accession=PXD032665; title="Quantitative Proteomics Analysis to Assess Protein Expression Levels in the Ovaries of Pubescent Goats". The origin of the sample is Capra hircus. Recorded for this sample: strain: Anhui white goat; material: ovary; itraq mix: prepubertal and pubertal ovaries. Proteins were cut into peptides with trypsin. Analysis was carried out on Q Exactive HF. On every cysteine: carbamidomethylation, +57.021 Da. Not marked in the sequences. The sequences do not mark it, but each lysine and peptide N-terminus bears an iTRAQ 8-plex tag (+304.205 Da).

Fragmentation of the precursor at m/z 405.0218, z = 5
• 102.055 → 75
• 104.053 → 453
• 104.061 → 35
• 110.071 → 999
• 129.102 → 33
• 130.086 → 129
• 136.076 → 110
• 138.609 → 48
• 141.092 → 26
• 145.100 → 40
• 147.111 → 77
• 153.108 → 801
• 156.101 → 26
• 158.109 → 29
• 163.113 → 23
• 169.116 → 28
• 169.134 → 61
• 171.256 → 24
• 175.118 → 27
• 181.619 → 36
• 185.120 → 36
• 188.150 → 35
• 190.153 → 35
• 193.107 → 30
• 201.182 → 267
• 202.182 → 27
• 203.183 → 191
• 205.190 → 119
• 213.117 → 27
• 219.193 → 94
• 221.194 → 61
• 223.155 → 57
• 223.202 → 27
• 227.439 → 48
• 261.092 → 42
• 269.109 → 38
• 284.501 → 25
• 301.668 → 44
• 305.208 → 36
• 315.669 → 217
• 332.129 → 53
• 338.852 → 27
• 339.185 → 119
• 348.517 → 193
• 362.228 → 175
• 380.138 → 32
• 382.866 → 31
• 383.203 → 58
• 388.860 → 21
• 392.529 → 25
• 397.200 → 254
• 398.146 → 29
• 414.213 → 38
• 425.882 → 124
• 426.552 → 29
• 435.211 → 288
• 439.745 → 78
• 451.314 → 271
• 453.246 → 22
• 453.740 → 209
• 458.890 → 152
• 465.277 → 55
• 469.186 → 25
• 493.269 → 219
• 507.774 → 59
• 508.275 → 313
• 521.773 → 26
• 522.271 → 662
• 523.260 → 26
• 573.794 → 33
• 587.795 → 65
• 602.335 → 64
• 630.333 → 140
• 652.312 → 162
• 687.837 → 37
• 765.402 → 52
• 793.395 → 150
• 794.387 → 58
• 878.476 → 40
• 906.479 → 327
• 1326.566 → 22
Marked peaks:
451.314: y1 +K
362.228: b1 +G
493.269: b2 +M
630.333: b3 +H
315.669: b3++
793.395: b4 +Y
397.200: b4++
906.479: b5 +L
453.740: b5++
522.271: b6++ +H
348.517: b6+++
587.795: b7++ +M
652.312: b8++ +E
435.211: b8+++
687.837: b9++ +A
458.890: b9+++
465.277: a2
602.335: a3
765.402: a4
261.092: internal-ME
332.129: internal-MEA
380.138: internal-HME-H2O
398.146: internal-HME
414.213: internal-HYL
469.186: internal-HMEA
102.055: imm(E)
104.053: imm(M)
110.071: imm(H)
136.076: imm(Y)
Top candidate: GMHYLHMEAPVK
Confidence in the match: confident
Lower-ranked matches: none
Molecular formula: C77[13C]14H145N23[15N]2O22S2 | Mass error: -6.0 ppm | Intensity explained: 60% | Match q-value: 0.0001 | Precursor neutral mass: 2020.073 Da | Residues whose order the peaks leave open: P10-V11